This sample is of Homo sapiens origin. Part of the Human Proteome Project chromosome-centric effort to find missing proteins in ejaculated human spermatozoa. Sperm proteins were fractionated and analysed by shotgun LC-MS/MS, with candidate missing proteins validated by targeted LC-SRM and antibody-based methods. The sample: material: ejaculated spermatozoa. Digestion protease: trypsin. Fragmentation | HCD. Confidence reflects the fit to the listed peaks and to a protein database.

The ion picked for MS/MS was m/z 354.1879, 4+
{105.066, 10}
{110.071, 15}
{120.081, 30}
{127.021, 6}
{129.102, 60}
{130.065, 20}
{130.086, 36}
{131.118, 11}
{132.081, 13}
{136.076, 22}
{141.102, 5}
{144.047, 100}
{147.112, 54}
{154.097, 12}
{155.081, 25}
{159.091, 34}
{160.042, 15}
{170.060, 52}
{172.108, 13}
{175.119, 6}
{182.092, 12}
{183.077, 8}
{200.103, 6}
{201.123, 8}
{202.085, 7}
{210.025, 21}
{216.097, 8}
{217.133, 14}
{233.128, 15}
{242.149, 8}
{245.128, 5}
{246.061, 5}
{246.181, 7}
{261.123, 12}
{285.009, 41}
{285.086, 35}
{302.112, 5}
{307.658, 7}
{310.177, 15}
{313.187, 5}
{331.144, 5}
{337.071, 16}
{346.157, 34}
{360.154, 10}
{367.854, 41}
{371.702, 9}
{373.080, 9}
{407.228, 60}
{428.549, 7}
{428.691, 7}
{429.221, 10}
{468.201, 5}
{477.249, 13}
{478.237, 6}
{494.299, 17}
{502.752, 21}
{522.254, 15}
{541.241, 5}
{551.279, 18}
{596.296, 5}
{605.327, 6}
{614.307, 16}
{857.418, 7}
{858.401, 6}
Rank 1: IQAPFN[+0.9840]KHC[+57.0215]AVK
Conf.: 99%
Lower-ranked matches: none found
PTMs: deamidation on N6 and carbamidomethylation on C9
Chemical formula: C63H100N18O17S
Precursor error: -0.7 ppm
Share of listed intensity explained: 33%
Protein: Fibrous sheath-interacting protein 2 (FSIP2, Q5CZC0)
Residues: 3926-3937
Measured neutral mass: 1412.722 Da
Order not shown by the fragments: I1-Q2, C9-A10
Fragment annotation:
mz,ion
147.112,y1
246.181,y2
477.249,y4
614.307,y5
307.658,y5^2
371.702,y6^2
429.221,y7^2
502.752,y8^2
551.279,y9^2
367.854,y9^3
242.149,b2
313.187,b3
129.102,y1-H2O
130.086,y1-NH3
331.144,internal-C[+57.0215]AV
360.154,internal-PFN[+0.9840]
468.201,internal-HC[+57.0215]AV
110.071,immonium H
120.081,immonium F